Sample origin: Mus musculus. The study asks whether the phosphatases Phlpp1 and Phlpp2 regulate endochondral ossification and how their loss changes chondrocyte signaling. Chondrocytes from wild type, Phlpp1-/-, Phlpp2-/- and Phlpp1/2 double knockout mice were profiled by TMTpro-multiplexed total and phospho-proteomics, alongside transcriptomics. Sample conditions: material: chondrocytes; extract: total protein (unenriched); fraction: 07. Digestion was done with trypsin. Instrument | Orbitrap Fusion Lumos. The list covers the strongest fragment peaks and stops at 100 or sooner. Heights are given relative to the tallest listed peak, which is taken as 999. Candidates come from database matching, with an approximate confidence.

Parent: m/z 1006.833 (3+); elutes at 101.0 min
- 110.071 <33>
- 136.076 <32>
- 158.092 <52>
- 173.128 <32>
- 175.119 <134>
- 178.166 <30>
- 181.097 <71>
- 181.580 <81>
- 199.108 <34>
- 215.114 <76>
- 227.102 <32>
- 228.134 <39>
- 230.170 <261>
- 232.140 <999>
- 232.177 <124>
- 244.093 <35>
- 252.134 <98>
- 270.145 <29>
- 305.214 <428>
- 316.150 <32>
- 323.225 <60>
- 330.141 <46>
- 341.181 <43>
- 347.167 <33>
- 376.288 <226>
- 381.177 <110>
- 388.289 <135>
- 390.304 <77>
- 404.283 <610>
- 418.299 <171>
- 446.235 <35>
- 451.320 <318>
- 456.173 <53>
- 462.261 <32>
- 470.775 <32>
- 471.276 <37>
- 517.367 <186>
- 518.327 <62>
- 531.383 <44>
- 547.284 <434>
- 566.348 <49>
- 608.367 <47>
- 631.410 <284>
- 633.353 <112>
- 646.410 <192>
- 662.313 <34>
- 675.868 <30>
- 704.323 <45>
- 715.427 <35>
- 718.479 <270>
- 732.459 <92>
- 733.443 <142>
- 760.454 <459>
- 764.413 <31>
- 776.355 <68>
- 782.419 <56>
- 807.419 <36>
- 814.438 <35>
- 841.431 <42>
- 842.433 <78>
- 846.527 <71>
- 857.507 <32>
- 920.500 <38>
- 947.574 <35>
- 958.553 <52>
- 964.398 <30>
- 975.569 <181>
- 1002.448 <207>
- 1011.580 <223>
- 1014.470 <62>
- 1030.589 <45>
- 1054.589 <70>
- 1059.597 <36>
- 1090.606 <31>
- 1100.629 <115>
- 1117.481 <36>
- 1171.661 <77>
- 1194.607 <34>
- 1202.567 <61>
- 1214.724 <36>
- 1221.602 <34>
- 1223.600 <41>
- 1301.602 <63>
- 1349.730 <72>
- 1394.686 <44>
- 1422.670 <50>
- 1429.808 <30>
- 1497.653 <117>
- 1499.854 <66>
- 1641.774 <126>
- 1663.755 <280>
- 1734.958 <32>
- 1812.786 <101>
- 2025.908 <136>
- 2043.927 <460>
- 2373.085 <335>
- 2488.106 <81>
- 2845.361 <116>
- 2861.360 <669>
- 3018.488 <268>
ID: [TMTpro]-LLDSLEPPGEPGPSTSIPENDTVDGR and a sodium ion in place of a proton (+21.982 Da), position not fixed by the fragments, probability 0.90
From protein: TFG protein (Tfg, Q9Z1A1)
Position in protein: 119-144
Observed mass: 3017.477 Da
Peak identities: 175.119: y1+, 232.140: y2+, 347.167: y3+, 446.235: y4+, 547.284: y5+, 662.313: y6+, 776.355: y7+, 1002.448: y9+, 1202.567: y11+, 1641.774: y16+, 2043.927: y20+, 2373.085: y23+, 2488.106: y24+, 418.299: b1+, 531.383: b2+, 646.410: b3+, 733.443: b4+, 846.527: b5+, 975.569: b6+, 158.092: y1-NH3+, 215.114: y2-NH3+, 330.141: y3-NH3+, 2025.908: y20-H2O+, 715.427: b4-H2O+, 390.304: a1+, 947.574: a6+, 3018.488: p+, 252.134: internal PPG, 316.150: internal LDS, 381.177: internal EPPG, 456.173: internal PEND, 305.214: whole tag